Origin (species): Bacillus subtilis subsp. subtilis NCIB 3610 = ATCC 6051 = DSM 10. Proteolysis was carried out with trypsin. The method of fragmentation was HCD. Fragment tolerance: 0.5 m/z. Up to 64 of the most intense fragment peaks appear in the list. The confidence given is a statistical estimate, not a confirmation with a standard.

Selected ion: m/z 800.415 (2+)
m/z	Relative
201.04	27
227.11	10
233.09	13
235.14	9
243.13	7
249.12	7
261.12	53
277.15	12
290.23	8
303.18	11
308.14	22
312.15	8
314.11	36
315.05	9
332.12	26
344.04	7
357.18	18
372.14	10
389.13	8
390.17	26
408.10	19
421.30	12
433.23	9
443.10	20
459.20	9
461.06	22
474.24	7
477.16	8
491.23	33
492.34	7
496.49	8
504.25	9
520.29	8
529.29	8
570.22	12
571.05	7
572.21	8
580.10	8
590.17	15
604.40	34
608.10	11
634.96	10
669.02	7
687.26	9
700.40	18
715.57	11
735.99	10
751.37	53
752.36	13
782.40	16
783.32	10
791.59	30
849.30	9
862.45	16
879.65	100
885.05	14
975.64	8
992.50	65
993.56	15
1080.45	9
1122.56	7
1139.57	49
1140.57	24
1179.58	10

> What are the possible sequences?
EAMEFLQFLTSKR
Assignment confidence: near certain

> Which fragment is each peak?
b2+ = 201.04; y2+ = 303.18; b3-H2O+ = 314.11; b3+ = 332.12; y3-H2O+ = 372.14; y3+ = 390.17; b4-H2O+ = 443.10; b4+ = 461.06; y4-NH3+ = 474.24; y4+ = 491.23; y4+ isotope = 492.34; y9++ = 570.22; a5+ = 580.10; b5-H2O+ = 590.17; y5+ = 604.40; b5+ = 608.10; y10++ = 634.96; y11++ = 700.40; y12++ = 735.99; y6+ = 751.37; y6+ isotope = 752.36; precursor-H2O++ = 791.59; b7+ = 849.30; y7-NH3+ = 862.45; y7+ = 879.65; y8+ = 992.50; y8+ isotope = 993.56; y9-NH3+ = 1122.56; y9+ = 1139.57; y9+ isotope = 1140.57